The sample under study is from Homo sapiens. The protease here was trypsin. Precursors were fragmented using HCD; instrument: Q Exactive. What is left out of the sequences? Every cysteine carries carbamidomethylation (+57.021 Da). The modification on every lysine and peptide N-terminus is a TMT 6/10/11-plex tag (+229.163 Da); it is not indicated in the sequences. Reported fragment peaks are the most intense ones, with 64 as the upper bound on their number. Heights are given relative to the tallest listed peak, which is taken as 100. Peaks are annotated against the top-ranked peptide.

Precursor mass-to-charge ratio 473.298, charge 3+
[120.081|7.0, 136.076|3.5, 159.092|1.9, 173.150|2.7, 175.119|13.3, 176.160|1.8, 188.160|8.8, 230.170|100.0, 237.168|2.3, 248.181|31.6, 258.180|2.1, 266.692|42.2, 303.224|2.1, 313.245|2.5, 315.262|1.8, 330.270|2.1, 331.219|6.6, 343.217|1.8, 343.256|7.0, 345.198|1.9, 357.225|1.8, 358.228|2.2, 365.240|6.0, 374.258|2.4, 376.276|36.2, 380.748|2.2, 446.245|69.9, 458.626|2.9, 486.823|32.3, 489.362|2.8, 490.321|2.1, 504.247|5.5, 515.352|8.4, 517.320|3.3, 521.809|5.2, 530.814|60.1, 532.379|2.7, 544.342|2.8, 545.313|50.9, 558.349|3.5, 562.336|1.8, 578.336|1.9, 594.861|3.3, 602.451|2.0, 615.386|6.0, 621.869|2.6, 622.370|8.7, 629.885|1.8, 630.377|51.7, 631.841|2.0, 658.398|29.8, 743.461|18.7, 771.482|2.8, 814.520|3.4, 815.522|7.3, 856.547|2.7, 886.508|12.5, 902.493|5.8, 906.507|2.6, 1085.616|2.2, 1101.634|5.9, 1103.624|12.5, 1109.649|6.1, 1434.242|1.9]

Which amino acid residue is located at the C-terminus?
The residue is lysine (K).

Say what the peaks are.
{"230.170": "cleaved tag", "446.245": "b2", "630.377": "y3-NH3", "545.313": "b3", "266.692": "y2(2+)", "376.276": "y1", "486.823": "y6(2+)", "658.398": "b4", "743.461": "y4-NH3", "886.508": "b6", "515.352": "y2-NH3", "331.219": "b1", "521.809": "b7(2+)", "517.320": "a3", "544.342": "y7(2+)", "771.482": "b5", "532.379": "y2", "856.547": "y5-NH3", "380.748": "y4(2+)", "303.224": "a1", "258.180": "y2-NH3(2+)"}

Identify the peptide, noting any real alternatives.
TDVILDRK
Reliability: secure

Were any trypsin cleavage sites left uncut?
After R7; 1 in total.

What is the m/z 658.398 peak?
The peak at m/z 658.398 is assigned to b4, which represents the first 4 residues (TDVI), charge 1+.

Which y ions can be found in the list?
y1, y2, y4, y6 and y7.